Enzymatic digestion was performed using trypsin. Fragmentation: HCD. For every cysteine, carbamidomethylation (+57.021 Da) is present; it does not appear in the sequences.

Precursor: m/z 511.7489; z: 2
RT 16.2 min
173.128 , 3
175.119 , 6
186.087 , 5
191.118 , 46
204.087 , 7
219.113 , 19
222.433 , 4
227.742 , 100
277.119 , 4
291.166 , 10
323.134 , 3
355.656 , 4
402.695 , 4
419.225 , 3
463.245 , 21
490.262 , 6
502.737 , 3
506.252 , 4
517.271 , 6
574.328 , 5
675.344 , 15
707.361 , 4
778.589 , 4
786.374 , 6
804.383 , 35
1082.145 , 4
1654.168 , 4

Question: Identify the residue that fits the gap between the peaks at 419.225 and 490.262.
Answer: A residue mass of 71.037, that of alanine (A), matches the observed gap of 71.037.

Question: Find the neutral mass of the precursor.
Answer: The expression (m/z − 1.00728) × 2 evaluates to 1021.483 Da.

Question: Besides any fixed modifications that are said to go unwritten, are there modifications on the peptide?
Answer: None to report.

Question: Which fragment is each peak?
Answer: 186.087 = internal GQ, 191.118 = a2, 219.113 = b2, 277.119 = internal FE, 291.166 = y3, 402.695 = y8^2, 419.225 = y4, 490.262 = y5, 675.344 = y7, 786.374 = y8-18, 804.383 = y8

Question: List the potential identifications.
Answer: AFEGQAQSGK
Certainty: confident, 99%
Next best: n/a